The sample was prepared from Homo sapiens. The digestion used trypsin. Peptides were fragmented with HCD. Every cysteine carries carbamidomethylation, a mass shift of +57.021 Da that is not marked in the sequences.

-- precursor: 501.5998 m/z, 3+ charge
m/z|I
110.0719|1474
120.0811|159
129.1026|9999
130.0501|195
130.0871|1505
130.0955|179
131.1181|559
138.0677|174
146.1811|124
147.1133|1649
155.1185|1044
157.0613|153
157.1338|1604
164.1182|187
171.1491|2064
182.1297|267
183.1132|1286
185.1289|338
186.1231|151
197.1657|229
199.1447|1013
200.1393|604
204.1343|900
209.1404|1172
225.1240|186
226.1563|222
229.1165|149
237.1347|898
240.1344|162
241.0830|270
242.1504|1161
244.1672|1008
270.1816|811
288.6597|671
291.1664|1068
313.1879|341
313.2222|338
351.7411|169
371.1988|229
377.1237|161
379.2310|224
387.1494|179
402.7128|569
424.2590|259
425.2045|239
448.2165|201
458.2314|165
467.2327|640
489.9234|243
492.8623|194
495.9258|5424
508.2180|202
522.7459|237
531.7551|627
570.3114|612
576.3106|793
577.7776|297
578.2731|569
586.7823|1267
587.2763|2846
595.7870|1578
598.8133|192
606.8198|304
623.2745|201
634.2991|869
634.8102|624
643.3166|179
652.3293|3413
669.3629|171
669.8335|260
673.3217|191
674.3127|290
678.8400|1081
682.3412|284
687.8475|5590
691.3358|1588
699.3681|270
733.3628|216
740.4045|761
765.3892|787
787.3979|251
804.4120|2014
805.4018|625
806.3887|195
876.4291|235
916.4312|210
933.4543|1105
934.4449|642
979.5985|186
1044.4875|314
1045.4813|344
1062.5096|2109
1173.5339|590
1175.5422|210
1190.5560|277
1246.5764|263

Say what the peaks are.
{"y1 +K": 147.1133, "y2 +G": 204.1343, "y3 +S": 291.1664, "y5 +RE": 576.3106, "y5(2+)": 288.6597, "y6 +D": 691.3358, "y7 +I": 804.4120, "y7(2+)": 402.7128, "y8 +E": 933.4543, "y8(2+)": 467.2327, "y9 +E": 1062.5096, "y9(2+)": 531.7551, "y10 +Q": 1190.5560, "y10(2+)": 595.7870, "y11(2+) +L": 652.3293, "y12(2+) +A": 687.8475, "b2 +KA": 200.1393, "b3 +L": 313.2222, "b6 +QEE": 699.3681, "b10(2+)": 606.8198, "b12(2+) +SG": 678.8400, "y1-H2O": 129.1026, "y1-NH3": 130.0871, "y2-H2O": 186.1231, "y6-H2O": 673.3217, "y6-NH3": 674.3127, "y7-NH3": 787.3979, "y8-NH3": 916.4312, "y8-H2O(2+)": 458.2314, "y9-H2O": 1044.4875, "y9-NH3": 1045.4813, "y9-H2O(2+)": 522.7459, "y10-NH3": 1173.5339, "y10-H2O(2+)": 586.7823, "y10-NH3(2+)": 587.2763, "y11-H2O(2+)": 643.3166, "b2-H2O": 182.1297, "b2-NH3": 183.1132, "b4-NH3": 424.2590, "b6-NH3": 682.3412, "b12-H2O(2+)": 669.8335, "parent-NH3(3+)": 495.9258, "internal-AL-CO": 157.1338, "internal-AL": 185.1289, "internal-ID": 229.1165, "internal-LQ": 242.1504, "internal-ALQ": 313.1879, "internal-QEE": 387.1494}

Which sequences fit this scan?
KALQEEIDRESGK
Probability: 99%

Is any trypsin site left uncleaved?
2, after K1 and R9.